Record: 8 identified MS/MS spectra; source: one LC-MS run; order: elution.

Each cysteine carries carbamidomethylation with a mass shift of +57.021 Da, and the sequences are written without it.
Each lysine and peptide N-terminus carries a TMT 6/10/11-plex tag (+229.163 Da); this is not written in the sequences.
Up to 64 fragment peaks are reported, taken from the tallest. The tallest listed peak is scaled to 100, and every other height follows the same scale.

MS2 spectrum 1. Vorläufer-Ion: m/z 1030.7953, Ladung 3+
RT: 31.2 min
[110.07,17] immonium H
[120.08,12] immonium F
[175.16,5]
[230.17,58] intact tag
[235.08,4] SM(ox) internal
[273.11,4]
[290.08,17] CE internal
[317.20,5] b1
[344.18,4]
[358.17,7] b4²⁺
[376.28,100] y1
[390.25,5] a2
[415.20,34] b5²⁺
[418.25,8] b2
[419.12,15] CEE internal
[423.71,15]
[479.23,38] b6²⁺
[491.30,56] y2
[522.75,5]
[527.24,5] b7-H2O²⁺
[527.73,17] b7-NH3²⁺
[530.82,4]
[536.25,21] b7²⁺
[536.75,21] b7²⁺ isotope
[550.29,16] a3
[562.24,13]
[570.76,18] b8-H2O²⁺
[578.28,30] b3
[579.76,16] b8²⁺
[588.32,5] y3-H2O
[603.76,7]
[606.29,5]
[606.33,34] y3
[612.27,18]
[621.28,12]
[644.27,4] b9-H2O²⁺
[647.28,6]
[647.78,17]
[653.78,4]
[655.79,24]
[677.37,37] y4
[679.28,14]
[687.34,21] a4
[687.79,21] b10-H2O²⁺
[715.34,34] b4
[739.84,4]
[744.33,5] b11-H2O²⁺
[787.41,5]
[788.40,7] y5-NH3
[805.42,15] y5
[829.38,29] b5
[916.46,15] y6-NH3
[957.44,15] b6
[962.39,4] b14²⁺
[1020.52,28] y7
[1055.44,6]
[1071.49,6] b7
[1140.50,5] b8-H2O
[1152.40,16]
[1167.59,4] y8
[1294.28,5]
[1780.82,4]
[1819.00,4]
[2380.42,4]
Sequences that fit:
* STCHNQNSM(ox)SICEEFSQQADDK, 99%

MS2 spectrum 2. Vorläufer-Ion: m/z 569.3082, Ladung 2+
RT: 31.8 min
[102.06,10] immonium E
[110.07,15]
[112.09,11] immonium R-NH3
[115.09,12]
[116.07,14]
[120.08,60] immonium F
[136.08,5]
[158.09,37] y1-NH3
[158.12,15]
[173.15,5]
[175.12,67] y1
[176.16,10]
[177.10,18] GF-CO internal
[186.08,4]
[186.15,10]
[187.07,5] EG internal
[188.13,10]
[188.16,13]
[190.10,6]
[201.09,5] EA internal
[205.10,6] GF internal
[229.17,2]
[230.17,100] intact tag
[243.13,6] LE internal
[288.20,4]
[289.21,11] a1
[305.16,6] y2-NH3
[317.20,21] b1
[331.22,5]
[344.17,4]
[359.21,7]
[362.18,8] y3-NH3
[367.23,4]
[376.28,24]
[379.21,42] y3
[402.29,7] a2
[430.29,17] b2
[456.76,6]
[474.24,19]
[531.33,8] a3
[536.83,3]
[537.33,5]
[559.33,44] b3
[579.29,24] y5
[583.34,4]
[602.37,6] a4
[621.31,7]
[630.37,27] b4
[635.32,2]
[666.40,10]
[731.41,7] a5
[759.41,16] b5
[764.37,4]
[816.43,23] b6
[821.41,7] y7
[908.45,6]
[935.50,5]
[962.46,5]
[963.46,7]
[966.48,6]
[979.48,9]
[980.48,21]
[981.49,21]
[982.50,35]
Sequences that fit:
* SLEAEGFR, 99%

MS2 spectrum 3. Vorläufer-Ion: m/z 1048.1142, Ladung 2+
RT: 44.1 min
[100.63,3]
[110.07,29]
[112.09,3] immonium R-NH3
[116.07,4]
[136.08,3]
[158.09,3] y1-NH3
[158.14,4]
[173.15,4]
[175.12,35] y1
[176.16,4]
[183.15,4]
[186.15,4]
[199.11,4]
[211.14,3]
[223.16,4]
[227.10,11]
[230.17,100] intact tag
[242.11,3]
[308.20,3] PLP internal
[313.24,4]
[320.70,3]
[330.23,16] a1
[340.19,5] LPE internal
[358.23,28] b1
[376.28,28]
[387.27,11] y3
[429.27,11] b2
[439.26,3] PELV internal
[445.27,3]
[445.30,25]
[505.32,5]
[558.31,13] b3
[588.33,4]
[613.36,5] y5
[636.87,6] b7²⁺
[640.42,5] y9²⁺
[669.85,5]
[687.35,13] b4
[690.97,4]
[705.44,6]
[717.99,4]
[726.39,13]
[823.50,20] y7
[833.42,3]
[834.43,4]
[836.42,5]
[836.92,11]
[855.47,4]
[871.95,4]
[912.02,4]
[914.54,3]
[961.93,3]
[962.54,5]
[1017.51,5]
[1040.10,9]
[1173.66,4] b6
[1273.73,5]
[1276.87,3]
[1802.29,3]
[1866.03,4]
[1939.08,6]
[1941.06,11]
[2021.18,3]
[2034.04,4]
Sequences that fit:
* QAEEEKVPLPELVR, 99%

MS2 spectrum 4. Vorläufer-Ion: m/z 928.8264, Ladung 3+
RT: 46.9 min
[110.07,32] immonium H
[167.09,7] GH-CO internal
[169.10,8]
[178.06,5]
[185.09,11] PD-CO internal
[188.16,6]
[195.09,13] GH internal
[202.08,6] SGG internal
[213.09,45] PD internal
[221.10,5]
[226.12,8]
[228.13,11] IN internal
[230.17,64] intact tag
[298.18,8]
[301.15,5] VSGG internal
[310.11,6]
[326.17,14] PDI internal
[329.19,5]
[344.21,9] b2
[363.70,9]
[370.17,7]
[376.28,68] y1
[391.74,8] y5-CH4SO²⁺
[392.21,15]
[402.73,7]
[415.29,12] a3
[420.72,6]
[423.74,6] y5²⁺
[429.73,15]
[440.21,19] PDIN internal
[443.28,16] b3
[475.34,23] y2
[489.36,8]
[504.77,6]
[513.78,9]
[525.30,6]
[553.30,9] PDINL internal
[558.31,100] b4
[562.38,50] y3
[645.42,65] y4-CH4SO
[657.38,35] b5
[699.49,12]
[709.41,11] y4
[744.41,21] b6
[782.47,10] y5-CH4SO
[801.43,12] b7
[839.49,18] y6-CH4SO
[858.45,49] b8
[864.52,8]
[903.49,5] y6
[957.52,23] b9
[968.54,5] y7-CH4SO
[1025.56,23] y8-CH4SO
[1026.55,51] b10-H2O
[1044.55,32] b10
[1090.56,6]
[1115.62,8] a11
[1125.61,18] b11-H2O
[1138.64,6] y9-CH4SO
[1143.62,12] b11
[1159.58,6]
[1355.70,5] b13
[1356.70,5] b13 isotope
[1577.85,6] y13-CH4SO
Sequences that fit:
* GGVDVSGGVSVPDINLGEGHM(ox)SVK, 99%

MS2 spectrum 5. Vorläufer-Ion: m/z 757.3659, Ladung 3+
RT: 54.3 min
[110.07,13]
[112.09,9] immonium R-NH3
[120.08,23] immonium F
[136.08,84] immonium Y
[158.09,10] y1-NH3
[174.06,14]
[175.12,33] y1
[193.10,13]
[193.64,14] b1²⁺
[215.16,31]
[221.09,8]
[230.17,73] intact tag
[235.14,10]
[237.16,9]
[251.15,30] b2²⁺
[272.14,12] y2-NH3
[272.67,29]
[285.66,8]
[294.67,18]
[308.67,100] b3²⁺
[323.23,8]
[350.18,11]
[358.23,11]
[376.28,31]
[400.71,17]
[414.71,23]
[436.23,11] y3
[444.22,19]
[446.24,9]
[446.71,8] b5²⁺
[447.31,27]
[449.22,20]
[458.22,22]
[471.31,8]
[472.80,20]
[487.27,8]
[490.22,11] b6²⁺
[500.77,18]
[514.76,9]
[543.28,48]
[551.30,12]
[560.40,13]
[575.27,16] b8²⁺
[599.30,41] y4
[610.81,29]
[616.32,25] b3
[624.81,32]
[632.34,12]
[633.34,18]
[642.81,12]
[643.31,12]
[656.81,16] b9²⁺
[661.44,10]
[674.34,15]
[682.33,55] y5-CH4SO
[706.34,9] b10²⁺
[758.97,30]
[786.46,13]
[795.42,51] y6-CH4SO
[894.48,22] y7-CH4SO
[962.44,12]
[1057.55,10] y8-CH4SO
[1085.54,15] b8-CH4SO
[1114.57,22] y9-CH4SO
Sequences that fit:
* RDDM(ox)ESLGYVLM(ox)YFNR, 99%

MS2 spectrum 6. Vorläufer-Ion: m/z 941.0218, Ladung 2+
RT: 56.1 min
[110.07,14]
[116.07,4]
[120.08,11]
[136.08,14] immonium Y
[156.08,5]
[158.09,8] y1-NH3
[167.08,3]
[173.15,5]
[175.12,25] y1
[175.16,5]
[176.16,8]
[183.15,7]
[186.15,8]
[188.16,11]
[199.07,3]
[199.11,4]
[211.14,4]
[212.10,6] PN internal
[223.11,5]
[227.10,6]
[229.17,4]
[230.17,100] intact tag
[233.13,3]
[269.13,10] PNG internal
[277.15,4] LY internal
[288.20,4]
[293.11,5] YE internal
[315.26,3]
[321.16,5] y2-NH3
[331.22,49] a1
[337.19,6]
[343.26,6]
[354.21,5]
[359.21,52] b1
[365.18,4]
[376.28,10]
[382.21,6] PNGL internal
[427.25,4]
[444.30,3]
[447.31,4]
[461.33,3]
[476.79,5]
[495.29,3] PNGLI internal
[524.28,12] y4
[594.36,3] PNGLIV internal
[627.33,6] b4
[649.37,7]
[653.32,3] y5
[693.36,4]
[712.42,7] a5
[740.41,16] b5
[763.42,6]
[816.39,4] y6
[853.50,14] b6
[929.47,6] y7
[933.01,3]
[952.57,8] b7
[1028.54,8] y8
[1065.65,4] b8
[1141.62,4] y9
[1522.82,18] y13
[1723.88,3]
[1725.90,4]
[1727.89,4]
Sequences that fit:
* EPNGLIVLYEVSYR, 99%

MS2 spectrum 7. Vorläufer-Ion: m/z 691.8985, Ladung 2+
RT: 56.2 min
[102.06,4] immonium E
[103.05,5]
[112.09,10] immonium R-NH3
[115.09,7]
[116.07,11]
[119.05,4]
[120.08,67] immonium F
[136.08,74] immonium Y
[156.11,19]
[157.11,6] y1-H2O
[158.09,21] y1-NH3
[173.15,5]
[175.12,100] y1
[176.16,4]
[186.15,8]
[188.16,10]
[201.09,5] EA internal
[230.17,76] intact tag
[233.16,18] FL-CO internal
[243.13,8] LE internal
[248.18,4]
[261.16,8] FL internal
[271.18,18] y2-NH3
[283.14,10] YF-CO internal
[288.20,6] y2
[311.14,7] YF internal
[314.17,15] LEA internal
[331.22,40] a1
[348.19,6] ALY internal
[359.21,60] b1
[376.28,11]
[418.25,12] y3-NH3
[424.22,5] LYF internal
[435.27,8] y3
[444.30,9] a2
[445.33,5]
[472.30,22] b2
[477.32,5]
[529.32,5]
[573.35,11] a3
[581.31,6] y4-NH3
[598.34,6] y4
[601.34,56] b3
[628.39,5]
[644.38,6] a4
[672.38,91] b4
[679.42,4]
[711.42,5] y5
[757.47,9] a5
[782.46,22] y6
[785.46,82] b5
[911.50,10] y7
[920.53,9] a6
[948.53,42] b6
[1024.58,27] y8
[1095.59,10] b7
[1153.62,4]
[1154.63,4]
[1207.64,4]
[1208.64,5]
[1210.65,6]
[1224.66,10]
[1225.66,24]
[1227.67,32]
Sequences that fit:
* ELEALYFLR, 99%

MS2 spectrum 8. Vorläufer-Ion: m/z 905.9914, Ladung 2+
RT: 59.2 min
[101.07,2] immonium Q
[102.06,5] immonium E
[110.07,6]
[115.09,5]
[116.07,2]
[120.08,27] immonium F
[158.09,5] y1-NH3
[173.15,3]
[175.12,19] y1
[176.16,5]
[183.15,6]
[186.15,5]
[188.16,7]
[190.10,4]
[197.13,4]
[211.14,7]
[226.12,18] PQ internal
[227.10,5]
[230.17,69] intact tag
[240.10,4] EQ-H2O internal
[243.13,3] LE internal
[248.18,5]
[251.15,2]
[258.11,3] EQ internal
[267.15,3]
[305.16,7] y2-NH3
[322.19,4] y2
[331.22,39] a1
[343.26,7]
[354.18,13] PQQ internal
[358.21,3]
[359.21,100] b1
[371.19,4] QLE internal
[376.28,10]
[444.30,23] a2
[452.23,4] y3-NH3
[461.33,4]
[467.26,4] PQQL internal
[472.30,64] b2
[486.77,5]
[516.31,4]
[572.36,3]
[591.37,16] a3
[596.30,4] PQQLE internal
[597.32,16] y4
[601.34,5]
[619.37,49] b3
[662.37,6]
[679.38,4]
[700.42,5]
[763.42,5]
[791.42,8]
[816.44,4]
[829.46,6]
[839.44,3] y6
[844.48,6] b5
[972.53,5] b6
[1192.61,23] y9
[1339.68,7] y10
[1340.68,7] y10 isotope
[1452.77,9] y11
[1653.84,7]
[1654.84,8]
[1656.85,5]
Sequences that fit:
* ELFPQQLEQFFR, 99%

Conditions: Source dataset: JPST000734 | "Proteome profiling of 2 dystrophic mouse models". The sample comes from Mus musculus. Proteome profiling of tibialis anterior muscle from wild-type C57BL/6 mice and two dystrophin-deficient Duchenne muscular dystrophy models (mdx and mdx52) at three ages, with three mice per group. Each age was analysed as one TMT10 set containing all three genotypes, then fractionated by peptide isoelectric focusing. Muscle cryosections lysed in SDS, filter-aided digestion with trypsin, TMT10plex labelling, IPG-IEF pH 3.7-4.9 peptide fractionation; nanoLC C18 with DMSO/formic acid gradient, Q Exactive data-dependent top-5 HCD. Recorded for this sample: strain: C57BL/6 background; material: tibialis anterior muscle; health: mixed: healthy and Duchenne muscular dystrophy models; time: 80 weeks of age; multiplexed genotypes: wild type, mdx, mdx52 (3 mice each); fraction: IEF fraction 47. Enzyme used for proteolysis: trypsin. Acquisition details: instrument Q Exactive, fragmentation HCD.